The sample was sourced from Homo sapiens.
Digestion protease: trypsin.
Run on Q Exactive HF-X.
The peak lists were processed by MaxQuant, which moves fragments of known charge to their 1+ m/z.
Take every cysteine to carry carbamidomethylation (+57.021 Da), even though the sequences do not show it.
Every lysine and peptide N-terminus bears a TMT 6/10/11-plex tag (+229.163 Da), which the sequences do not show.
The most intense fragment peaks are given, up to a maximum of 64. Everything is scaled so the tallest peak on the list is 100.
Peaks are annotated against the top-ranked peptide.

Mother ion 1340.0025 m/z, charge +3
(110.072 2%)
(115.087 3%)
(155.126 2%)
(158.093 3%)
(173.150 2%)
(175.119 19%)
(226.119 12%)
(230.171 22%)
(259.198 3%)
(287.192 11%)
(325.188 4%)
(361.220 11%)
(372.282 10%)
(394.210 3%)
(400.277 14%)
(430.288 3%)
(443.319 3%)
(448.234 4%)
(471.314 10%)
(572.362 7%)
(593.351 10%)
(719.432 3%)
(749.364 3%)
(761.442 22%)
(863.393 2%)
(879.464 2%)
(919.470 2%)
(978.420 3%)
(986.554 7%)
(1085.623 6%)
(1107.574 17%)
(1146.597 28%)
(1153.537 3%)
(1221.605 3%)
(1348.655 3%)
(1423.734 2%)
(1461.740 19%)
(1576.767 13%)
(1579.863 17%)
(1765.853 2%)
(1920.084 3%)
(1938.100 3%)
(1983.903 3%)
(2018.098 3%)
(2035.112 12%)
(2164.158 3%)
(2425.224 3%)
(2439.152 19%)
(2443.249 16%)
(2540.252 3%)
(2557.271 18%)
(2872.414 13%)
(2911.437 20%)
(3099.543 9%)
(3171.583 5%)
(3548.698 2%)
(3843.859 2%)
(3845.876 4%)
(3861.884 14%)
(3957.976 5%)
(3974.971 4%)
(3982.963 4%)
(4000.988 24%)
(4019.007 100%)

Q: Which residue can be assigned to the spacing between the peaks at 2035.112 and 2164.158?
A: The spacing comes out at 129.046. That corresponds to glutamate (E), residue mass 129.043.

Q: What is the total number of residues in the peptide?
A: It has 31 residues.

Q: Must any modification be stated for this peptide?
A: No, nothing to report.

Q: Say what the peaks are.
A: 175.119 y1 +R | 361.220 y3 +SV | 749.364 y6 +QME | 919.470 y8 +AV | 1146.597 y10 +LN | 1348.655 y12 +SD | 1461.740 y13 +L | 1576.767 y14 +D | 1983.903 y17 +EYD | 2439.152 y21 | 2911.437 y23 +KD | 287.192 b1 +G | 400.277 b2 +L | 471.314 b3 +A | 572.362 b4 +T | 719.432 b5 +F | 879.464 b6 +C | 1107.574 b8 +LD | 1579.863 b10 +KD | 1920.084 b13 +ALR | 2035.112 b14 +D | 2164.158 b15 +E | 2557.271 b18 +YDD | 2872.414 b21 +LSD | 3099.543 b23 +LN | 158.093 y1-17 | 1765.853 y28-17^2+ | 2018.098 b14-17 | 2425.224 b17-17 | 2540.252 b18-17 | 259.198 a1 | 372.282 a2 | 443.319 a3 | 230.171 intact tag

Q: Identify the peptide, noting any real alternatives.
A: GLATFCLDKDALRDEYDDLSDLNAVQMESVR
Estimated probability: 99%

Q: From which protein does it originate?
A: Membrane-associated progesterone receptor component 2 (PGRMC2, O15173), residues 154 to 184.

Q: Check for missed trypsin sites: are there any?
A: After K9 and R13; 2 in total.

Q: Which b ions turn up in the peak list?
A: b1, b2, b3, b4, b5, b6, b8, b10, b13, b14, b15, b18, b21 and b23.

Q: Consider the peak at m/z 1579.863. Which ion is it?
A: Ion: b10. m/z: 1579.863. Corresponds to the first 10 residues (GLATFCLDKD), charge 1+.